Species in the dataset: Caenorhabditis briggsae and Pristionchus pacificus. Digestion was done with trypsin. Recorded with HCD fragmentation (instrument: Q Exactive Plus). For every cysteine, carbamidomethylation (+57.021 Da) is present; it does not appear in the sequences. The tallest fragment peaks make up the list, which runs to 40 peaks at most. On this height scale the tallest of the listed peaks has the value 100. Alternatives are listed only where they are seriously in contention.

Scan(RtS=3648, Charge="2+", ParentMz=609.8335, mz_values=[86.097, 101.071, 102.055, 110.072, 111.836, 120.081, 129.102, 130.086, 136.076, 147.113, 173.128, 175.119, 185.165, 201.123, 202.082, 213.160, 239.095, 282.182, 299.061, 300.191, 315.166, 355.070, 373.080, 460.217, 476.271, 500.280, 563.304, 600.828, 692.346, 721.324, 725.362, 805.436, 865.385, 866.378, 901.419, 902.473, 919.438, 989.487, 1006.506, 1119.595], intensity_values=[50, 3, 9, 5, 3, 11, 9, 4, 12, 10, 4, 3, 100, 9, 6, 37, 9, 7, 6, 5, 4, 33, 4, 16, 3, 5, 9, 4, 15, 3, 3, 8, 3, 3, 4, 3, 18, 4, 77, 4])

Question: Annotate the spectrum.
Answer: 147.11 is y1+ +K, 476.27 is y4+ +SLE, 563.30 is y5+ +S, 692.35 is y6+ +E, 805.44 is y7+ +L, 1006.51 is y9+ +SN, 1119.60 is y10+ +I, 213.16 is b2+ +VI, 300.19 is b3+ +S, 129.10 is y1-H2O+, 130.09 is y1-NH3+, 989.49 is y9-NH3+, 282.18 is b3-H2O+, 185.17 is a2+, 600.83 is precursor-H2O++, 173.13 is int. IS-CO, 201.12 is int. IS, 202.08 is int. SN, 315.17 is int. ISN, 86.10 is imm. L/I, 102.06 is imm. E

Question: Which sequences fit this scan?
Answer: VISNLESSLEK
Posterior probability: 99%